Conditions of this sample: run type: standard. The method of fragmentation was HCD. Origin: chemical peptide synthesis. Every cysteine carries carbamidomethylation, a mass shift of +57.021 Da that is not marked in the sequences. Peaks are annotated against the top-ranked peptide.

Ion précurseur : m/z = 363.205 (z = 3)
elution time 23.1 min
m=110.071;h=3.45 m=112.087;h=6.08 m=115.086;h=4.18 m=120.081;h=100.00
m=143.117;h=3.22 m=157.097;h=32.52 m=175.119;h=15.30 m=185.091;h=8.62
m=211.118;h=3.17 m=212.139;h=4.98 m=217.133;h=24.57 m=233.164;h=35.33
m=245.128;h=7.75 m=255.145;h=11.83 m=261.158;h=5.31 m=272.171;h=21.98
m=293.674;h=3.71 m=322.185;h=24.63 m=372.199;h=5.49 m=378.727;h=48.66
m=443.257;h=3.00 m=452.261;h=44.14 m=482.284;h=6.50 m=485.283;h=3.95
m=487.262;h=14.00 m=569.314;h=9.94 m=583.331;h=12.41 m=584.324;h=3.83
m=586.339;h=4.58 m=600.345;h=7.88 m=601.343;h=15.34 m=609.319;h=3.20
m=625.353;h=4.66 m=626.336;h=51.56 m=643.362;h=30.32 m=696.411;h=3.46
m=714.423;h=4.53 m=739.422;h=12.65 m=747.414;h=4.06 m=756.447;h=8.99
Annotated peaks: 120.081: immonium F, 626.336: y6-NH3, 378.727: y7^2+, 452.261: y8^2+, 233.164: int. FL-CO, 157.097: a2, 643.362: y6, 322.185: y6^2+, 217.133: int. PF-CO, 272.171: y2, 175.119: y1, 739.422: y7-NH3, 255.145: y2-NH3, 569.314: y5-NH3, 756.447: y7, 185.091: b2, 245.128: int. PF, 482.284: y4-NH3, 112.087: immonium R-NH3, 372.199: int. GSAR, 261.158: int. FL, 625.353: y6-H2O, 586.339: y5, 293.674: y5^2+, 443.257: y8-H2O^2+
Likeliest peptide: SPFLGSARPR - 0.99
Calculated monoisotopic mass: 1086.5934 Da; Intensity explained: 85%; Cleavages seen: 6 of 9; Precursor neutral mass: 1086.593 Da